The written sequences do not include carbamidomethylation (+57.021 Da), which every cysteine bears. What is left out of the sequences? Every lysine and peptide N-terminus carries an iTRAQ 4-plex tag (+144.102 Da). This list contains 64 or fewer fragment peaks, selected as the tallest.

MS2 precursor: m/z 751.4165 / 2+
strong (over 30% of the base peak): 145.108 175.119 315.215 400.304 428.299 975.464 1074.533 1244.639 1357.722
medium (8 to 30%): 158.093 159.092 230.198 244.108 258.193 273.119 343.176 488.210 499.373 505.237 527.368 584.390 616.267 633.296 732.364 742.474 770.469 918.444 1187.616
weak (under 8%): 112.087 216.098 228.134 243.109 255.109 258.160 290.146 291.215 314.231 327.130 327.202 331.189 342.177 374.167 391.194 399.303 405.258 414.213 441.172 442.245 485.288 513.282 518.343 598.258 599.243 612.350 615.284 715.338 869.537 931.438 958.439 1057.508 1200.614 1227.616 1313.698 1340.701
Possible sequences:
#1 LGLVGWVQNTDR [very strong, 99%]
Chemical formula: C64[13C]3H108N19[15N]O19; Explained intensity: 87%; Backbone bonds with an ion: 11 of 11; From protein: Acylphosphatase-1 (Acyp1, P56376); Position in protein: 34-45; Protein's organism: Mus musculus; Measured neutral mass: 1500.818 Da; Residues the ladder does not order: none
Fragment assignments:
175.119 y1
290.146 y2
391.194 y3
505.237 y4
633.296 y5
732.364 y6
918.444 y7
975.464 y8
1074.533 y9
1187.616 y10
1244.639 y11
258.193 b1
315.215 b2
428.299 b3
527.368 b4
584.390 b5
770.469 b6
869.537 b7
158.093 y1-NH3
273.119 y2-NH3
374.167 y3-NH3
488.210 y4-NH3
615.284 y5-H2O
616.267 y5-NH3
715.338 y6-NH3
958.439 y8-NH3
1057.508 y9-NH3
1227.616 y11-NH3
230.198 a1
400.304 a3
499.373 a4
742.474 a6
216.098 int. NT
228.134 int. VQ
243.109 int. QN
244.108 int. GW
327.202 int. GLVG
342.177 int. VQN
343.176 int. VGW
414.213 int. WVQ
442.245 int. VGWV
112.087 immonium R-NH3
159.092 immonium W
145.108 tag ion

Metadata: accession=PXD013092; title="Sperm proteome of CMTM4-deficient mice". The specimen is from Mus musculus. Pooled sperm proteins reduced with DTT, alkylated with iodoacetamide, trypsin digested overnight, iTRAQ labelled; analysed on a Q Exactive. Experimental condition: material: sperm; itraq mix: Cmtm4 knockout and wild type. The sample was digested using trypsin. What were the spectra measured on? Q Exactive.